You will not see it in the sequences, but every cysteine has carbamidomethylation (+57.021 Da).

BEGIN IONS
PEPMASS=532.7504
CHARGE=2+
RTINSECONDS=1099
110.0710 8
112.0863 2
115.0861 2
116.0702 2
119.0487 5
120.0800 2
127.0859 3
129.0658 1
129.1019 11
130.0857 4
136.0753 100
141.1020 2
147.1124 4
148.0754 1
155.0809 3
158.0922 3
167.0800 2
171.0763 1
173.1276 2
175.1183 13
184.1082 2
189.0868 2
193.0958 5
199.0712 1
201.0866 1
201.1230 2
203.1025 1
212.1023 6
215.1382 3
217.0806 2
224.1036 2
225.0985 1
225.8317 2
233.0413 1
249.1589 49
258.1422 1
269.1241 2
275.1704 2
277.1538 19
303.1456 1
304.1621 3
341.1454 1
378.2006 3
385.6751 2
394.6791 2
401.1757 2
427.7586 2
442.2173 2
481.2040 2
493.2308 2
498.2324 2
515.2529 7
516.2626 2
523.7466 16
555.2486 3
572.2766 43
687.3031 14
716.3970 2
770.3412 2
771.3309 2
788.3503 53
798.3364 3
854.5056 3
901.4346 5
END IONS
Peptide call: YLTDGPNER
Certainty: 99%
Could also be: none found
Elemental formula: C45H69N13O17 | Monoisotopic mass: 1063.4934 Da | Precursor error: -6.7 ppm | Taxon: Homo sapiens | Observed mass: 1063.486 Da | Specificity: one end was not made by the enzyme | Order taken from the database: P6-N7
Annotated peaks:
imm(Y)	136.0753
y7	788.3503
a2	249.1589
y5	572.2766
b2	277.1538
prec-18^2	523.7466
y6	687.3031
y1	175.1183
y4	515.2529
internal PN	212.1023
y8	901.4346
y5-17	555.2486
internal GP	155.0809
y2	304.1621
b3	378.2006
y1-17	158.0922
internal LT	215.1382
internal GP-28	127.0859
y7^2	394.6791
y7-18	770.3412
imm(R-17)	112.0863
internal TD	217.0806
y7-18^2	385.6751
y3-17	401.1757
internal PN-28	184.1082
y7-17	771.3309
y4-17	498.2324
y8-18^2	442.2173
b4	493.2308
internal GPN	269.1241
internal TD-28	189.0868
internal PNE	341.1454
internal TD-18	199.0712

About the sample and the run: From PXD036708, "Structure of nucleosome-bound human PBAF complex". Sample from Homo sapiens. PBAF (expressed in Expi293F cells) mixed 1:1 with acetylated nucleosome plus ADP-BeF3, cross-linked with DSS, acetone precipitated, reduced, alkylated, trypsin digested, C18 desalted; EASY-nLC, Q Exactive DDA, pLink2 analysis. Recorded for this sample: strain: Expi293F; material: purified recombinant PBAF complex bound to acetylated nucleosome; treatment: DSS cross-linking with ADP-BeF3. Proteins were cut into peptides with trypsin. The mass spectrometer used was Q Exactive, with HCD as the fragmentation method.